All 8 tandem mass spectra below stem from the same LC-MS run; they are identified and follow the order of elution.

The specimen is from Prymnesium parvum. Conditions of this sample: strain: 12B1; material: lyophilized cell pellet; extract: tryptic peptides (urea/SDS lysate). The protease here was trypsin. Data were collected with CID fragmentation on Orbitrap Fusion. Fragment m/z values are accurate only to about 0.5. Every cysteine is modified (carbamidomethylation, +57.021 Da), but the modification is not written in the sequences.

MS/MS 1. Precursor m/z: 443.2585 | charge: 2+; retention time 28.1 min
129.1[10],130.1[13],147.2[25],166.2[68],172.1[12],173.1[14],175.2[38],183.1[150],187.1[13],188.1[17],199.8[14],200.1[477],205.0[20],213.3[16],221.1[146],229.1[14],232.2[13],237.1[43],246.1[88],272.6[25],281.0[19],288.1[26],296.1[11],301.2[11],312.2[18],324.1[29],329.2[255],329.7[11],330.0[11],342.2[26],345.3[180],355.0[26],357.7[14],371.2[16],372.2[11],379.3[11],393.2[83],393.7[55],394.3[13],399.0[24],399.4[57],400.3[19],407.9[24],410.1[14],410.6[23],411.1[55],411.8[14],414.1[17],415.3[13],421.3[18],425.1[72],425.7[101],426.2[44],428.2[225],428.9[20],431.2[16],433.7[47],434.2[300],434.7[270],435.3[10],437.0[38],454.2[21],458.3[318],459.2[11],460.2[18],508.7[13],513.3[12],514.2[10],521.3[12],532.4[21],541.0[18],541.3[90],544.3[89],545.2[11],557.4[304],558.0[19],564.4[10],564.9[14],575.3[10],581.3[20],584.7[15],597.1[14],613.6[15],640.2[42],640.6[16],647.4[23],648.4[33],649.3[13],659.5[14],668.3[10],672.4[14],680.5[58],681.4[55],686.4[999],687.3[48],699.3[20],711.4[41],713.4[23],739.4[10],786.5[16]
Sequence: AQEVIVAR (confidence 99%)
Peak labels:
175.2 → y1
246.1 → y2
345.3 → y3
458.3 → y4
557.4 → y5
686.4 → y6
407.9 → y7 2+
200.1 → b2
329.2 → b3
428.2 → b4
541.3 → b5
711.4 → b7
183.1 → b2-NH3
434.2 → precursor-H2O 2+
459.2 → y4 isotope
687.3 → y6 isotope

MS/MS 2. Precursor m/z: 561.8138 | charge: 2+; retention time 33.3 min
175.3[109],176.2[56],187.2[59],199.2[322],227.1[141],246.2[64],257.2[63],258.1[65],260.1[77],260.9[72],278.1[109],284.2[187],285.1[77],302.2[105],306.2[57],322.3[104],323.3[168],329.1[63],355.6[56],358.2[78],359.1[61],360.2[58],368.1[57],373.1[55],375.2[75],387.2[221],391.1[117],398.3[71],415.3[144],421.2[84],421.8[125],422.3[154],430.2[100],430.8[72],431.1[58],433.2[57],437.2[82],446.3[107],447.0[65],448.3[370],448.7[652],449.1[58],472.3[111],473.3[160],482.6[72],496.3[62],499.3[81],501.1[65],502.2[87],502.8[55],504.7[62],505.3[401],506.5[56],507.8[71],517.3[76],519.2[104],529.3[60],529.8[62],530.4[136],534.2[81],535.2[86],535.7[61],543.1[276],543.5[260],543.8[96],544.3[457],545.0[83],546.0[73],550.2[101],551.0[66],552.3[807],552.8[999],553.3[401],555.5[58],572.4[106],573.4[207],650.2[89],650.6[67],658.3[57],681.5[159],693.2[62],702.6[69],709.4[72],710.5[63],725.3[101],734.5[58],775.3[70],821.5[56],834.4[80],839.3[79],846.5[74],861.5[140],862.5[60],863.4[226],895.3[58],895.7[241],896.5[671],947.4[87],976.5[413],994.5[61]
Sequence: LIGNHDNVLK (confidence 99%)
Peak labels:
473.3 → y4
725.3 → y6
896.5 → y8
448.7 → y8 2+
505.3 → y9 2+
227.1 → b2
284.2 → b3
398.3 → b4
535.2 → b5
650.2 → b6
863.4 → b8
976.5 → b9
517.3 → b5-H2O
846.5 → b8-NH3
199.2 → a2
552.8 → precursor-H2O 2+

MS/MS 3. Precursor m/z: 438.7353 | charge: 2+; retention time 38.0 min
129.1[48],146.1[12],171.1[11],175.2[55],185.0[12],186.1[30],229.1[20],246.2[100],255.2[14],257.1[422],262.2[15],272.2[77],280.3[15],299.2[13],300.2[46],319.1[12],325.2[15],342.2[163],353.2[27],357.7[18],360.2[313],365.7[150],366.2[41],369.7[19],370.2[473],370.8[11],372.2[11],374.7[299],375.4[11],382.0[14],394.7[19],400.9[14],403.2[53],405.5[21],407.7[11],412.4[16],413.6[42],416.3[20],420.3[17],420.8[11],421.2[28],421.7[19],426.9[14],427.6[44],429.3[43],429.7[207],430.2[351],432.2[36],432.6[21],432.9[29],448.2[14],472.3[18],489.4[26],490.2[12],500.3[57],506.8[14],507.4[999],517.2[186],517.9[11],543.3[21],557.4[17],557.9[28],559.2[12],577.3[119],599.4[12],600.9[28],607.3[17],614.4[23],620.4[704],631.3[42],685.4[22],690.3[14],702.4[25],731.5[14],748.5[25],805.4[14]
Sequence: AGQLFNAR (confidence 99%)
Peak labels:
175.2 → y1
246.2 → y2
360.2 → y3
507.4 → y4
620.4 → y5
748.5 → y6
374.7 → y6 2+
403.2 → y7 2+
129.1 → b2
257.1 → b3
370.2 → b4
517.2 → b5
631.3 → b6
702.4 → b7
353.2 → b4-NH3
500.3 → b5-NH3
614.4 → b6-NH3
685.4 → b7-NH3
342.2 → y3-H2O or a4
430.2 → precursor-H2O 2+

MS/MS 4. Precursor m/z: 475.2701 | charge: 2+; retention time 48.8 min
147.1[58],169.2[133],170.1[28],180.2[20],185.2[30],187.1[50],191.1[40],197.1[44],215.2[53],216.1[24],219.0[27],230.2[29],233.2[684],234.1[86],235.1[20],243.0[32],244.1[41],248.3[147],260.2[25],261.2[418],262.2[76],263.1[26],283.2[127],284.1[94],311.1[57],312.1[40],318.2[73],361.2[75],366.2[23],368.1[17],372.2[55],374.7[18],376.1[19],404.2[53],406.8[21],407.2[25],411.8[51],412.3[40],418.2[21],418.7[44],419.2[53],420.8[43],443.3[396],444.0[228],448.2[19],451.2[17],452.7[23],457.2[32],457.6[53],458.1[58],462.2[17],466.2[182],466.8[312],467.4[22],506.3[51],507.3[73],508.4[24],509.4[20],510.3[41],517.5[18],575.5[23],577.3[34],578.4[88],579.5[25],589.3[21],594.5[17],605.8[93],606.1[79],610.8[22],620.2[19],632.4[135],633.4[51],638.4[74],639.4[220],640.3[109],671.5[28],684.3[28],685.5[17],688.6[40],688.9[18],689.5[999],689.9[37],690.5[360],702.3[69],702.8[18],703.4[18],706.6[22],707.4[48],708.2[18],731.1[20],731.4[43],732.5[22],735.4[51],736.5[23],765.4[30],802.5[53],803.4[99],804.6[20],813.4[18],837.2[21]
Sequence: M[Oxidation]LGGTLITK (confidence 99%)
Peak labels:
147.1 → y1
248.3 → y2
361.2 → y3
575.5 → y5
632.4 → y6
689.5 → y7
802.5 → y8
261.2 → b2
318.2 → b3
589.3 → b6
803.4 → b8
230.2 → y2-H2O
671.5 → y7-H2O
233.2 → a2
466.8 → precursor-H2O 2+
633.4 → y6 isotope

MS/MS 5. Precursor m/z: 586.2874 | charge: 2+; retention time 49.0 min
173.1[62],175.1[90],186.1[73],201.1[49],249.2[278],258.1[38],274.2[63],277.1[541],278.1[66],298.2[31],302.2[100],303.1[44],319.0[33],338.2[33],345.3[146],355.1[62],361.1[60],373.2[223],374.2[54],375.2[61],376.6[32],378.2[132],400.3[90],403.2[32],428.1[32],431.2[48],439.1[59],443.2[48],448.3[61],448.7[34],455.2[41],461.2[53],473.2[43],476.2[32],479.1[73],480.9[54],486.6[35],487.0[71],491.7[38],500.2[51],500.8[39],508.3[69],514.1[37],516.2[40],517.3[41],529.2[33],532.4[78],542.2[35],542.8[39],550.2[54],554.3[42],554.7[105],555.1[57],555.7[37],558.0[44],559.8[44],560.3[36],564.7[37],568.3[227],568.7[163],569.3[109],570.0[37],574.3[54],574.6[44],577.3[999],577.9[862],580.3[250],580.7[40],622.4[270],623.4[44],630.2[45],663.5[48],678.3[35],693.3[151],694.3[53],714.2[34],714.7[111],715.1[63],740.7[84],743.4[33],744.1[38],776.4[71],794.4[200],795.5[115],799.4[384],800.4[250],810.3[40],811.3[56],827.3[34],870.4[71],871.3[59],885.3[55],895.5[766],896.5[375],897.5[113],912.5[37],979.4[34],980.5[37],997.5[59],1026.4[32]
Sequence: FETTANYAVR (confidence 99%)
Peak labels:
175.1 → y1
274.2 → y2
345.3 → y3
508.3 → y4
622.4 → y5
693.3 → y6
794.4 → y7
895.5 → y8
277.1 → b2
378.2 → b3
479.1 → b4
550.2 → b5
827.3 → b7
997.5 → b9
776.4 → y7-H2O
461.2 → b4-H2O
810.3 → b7-NH3
979.4 → b9-H2O
980.5 → b9-NH3
249.2 → a2
799.4 → a7
577.3 → precursor-H2O 2+
623.4 → y5 isotope
694.3 → y6 isotope
795.5 → y7 isotope
896.5 → y8 isotope

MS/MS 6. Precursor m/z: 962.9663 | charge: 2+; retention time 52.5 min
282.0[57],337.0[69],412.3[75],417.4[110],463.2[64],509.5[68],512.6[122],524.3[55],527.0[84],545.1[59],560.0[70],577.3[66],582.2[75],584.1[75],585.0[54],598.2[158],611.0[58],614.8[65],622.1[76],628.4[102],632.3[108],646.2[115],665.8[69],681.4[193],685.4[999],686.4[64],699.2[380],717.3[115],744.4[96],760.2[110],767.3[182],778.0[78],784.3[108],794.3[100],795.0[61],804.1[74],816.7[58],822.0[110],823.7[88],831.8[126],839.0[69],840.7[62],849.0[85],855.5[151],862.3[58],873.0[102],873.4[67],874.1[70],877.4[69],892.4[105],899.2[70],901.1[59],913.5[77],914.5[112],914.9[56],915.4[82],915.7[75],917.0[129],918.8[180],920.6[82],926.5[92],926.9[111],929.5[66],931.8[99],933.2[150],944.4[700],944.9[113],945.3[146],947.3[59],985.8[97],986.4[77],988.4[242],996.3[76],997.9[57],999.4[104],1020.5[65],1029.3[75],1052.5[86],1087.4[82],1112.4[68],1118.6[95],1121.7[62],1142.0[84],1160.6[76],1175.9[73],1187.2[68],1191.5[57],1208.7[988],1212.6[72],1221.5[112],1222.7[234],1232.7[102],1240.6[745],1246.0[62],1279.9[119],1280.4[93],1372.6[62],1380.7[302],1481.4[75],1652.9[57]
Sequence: AGDAETTAPNAAAVPVENAR (confidence 99%)
Peak labels:
685.4 → y6
784.3 → y7
855.5 → y8
926.5 → y9
1208.7 → y12
1279.9 → y13
1380.7 → y14
545.1 → b6
646.2 → b7
717.3 → b8
999.4 → b11
1240.6 → b14
527.0 → b6-H2O
628.4 → b7-H2O
699.2 → b8-H2O
1052.5 → b12-H2O
1222.7 → b14-H2O
1212.6 → a14
686.4 → y6 isotope

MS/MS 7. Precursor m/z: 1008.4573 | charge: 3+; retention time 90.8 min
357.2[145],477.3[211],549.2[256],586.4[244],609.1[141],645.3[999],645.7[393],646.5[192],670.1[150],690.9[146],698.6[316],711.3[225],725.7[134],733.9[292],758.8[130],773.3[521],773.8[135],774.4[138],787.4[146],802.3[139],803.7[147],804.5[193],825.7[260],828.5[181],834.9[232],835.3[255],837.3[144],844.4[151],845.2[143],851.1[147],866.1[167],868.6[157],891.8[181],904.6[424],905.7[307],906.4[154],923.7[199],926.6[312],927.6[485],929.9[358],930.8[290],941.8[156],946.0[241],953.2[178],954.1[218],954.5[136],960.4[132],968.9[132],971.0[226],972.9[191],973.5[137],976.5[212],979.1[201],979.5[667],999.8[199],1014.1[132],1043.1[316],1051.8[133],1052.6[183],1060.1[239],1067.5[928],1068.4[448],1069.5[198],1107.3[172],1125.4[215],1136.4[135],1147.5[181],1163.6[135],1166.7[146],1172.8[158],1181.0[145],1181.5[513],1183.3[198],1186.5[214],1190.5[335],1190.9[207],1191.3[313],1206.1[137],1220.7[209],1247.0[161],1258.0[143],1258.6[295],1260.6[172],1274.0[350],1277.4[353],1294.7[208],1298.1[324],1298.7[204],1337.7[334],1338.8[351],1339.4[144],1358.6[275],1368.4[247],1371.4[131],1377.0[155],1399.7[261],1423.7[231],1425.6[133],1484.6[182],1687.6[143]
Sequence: SDVGHIFADTNGGSNTIGNVYMQPAGMNR (confidence 99%)
Peak labels:
477.3 → y4
645.3 → y6
773.3 → y7
904.6 → y8
1067.5 → y9
1166.7 → y10
1337.7 → y12
1358.6 → b14
787.4 → b16 2+
979.1 → b20 2+
1274.0 → b25 2+
1368.4 → b27 2+
1425.6 → b28 2+
1068.4 → y9 isotope
1338.8 → y12 isotope

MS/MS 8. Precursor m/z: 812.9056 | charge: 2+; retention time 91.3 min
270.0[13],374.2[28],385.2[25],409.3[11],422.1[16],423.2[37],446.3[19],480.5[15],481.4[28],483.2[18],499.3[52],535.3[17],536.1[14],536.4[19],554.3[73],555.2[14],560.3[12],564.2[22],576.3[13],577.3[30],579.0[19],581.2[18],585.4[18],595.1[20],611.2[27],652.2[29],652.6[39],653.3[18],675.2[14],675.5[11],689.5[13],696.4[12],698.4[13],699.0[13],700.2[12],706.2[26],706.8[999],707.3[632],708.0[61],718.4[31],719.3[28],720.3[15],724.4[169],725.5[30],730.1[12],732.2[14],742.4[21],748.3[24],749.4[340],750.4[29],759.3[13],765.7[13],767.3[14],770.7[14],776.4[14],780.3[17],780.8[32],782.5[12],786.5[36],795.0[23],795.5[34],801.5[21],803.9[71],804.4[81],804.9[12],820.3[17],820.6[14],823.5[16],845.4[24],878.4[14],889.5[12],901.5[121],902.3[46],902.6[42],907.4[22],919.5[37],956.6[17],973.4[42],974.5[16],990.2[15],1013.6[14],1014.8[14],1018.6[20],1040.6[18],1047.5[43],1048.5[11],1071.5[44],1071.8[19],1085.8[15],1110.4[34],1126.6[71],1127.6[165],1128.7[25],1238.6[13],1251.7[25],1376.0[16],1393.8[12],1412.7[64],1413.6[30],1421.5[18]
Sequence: [Gln->pyro-Glu]-QVSANAGIDPTDVLNK (confidence 98%)
Peak labels:
374.2 → y3
786.5 → y7
901.5 → y8
1071.5 → y10
554.3 → b6
611.2 → b7
724.4 → b8
1251.7 → b13
707.3 → b8-NH3
919.5 → b10-NH3
555.2 → b6 isotope
725.5 → b8 isotope
902.3 → y8 isotope